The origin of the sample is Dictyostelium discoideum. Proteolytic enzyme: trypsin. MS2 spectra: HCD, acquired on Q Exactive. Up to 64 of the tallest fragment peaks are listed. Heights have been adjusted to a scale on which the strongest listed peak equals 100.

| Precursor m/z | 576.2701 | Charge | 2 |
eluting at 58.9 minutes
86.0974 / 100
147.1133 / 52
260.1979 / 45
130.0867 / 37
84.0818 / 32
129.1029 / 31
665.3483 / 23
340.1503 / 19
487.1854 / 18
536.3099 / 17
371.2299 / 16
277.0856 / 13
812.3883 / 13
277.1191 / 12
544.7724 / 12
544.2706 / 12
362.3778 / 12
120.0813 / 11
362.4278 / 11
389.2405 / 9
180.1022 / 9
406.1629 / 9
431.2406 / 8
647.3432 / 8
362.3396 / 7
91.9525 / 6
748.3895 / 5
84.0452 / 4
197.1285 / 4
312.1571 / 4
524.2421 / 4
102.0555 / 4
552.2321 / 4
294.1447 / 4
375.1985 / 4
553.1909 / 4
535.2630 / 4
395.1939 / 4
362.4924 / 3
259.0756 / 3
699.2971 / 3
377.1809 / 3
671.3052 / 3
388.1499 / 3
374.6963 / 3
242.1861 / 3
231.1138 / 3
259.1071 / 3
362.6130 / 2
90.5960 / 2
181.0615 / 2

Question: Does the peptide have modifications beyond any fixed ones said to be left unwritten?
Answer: Yes, it bears cyclisation to pyroglutamate on the N-terminus and oxidation on M4.

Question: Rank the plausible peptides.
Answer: [Gln->pyro-Glu]-QDLM[Oxidation]EFEIK [0.99]

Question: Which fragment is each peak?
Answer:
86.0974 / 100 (L/I immonium)
147.1133 / 52 (y1)
260.1979 / 45 (y2)
130.0867 / 37 (y1-NH3)
84.0818 / 32 (K-NH3 immonium)
129.1029 / 31 (y1-H2O)
665.3483 / 23 (y5)
340.1503 / 19 (b3)
487.1854 / 18 (b4)
536.3099 / 17 (y4)
371.2299 / 16 (y3-H2O)
277.0856 / 13 (int. M[Oxidation]E)
812.3883 / 13 (y6)
277.1191 / 12 (int. EF)
544.7724 / 12 (precursor-CH4SO²⁺ isotope)
544.2706 / 12 (precursor-CH4SO²⁺)
362.3778 / 12 (?)
120.0813 / 11 (F immonium)
362.4278 / 11 (?)
389.2405 / 9 (y3)
180.1022 / 9 (?)
406.1629 / 9 (int. EFE)
431.2406 / 8 (?)
647.3432 / 8 (y5-H2O)
362.3396 / 7 (?)
91.9525 / 6 (?)
748.3895 / 5 (y6-CH4SO)
84.0452 / 4 (a1)
197.1285 / 4 (?)
312.1571 / 4 (a3)
524.2421 / 4 (?)
102.0555 / 4 (E immonium)
552.2321 / 4 (b5-CH4SO)
294.1447 / 4 (?)
375.1985 / 4 (?)
553.1909 / 4 (?)
535.2630 / 4 (?)
395.1939 / 4 (?)
362.4924 / 3 (?)
259.0756 / 3 (int. M[Oxidation]E-H2O)
699.2971 / 3 (b6-CH4SO)
377.1809 / 3 (?)
671.3052 / 3 (?)
388.1499 / 3 (int. EFE-H2O)
374.6963 / 3 (?)
242.1861 / 3 (y2-H2O)
231.1138 / 3 (?)
259.1071 / 3 (int. EF-H2O)
362.6130 / 2 (?)
90.5960 / 2 (?)
181.0615 / 2 (?)